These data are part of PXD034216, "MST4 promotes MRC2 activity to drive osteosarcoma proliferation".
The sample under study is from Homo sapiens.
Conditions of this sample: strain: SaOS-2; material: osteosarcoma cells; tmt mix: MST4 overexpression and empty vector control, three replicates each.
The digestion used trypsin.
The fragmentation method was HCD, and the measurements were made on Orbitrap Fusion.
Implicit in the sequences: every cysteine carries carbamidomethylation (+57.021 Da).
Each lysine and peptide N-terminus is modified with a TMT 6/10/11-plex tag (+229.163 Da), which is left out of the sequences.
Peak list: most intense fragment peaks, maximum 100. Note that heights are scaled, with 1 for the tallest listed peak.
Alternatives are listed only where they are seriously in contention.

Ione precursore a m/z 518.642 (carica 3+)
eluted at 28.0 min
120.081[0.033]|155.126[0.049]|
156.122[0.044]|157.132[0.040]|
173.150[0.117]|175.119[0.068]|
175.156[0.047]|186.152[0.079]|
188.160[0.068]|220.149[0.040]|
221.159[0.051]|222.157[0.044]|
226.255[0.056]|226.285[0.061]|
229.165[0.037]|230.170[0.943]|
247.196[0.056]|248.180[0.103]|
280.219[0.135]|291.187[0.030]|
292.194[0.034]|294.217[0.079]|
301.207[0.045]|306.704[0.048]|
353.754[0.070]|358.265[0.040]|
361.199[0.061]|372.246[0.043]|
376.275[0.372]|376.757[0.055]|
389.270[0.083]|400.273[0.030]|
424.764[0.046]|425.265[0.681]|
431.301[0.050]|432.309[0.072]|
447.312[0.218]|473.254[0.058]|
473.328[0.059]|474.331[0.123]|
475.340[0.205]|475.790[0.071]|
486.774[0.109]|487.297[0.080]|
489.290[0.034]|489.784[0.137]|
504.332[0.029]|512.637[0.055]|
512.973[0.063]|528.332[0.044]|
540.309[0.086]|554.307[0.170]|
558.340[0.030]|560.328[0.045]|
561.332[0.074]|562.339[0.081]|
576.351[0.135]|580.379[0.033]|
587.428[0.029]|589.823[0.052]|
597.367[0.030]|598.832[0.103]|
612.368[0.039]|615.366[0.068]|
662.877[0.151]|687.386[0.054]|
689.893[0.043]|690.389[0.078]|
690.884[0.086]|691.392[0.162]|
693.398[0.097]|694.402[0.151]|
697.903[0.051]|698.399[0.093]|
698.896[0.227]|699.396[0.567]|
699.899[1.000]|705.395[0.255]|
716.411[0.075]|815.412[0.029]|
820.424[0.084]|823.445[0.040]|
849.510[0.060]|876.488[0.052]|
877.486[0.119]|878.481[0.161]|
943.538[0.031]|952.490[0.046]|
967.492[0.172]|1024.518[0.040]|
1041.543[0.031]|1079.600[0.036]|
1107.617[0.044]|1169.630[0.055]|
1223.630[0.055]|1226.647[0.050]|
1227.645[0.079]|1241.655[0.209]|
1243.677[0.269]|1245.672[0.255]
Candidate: KM[Dioxidation]VEEAK - 85%
Calculated monoisotopic mass: 1552.9103 Da | Intensity explained: 32% | Cleavages seen: 5 of 6 | Protein match: Tyrosine-protein kinase BAZ1B (BAZ1B, Q9UIG0) | Position in protein: 1138-1144 | Residues whose order the peaks leave open: M2-V3
Fragment annotation: 376.275 [y1 +K]; 447.312 [y2 +A]; 576.351 [y3 +E]; 705.395 [y4 +E]; 967.492 [y6 +M[Dioxidation]V]; 587.428 [b1 +K]; 294.217 [b1++]; 849.510 [b3 +M[Dioxidation]V]; 425.265 [b3++]; 489.784 [b4++ +E]; 1107.617 [b5 +E]; 554.307 [b5++]; 589.823 [b6++ +A]; 358.265 [y1-H2O]; 558.340 [y3-H2O]; 687.386 [y4-H2O]; 512.637 [precursor-H2O+++]; 512.973 [precursor-NH3+++]; 230.170 [intact tag]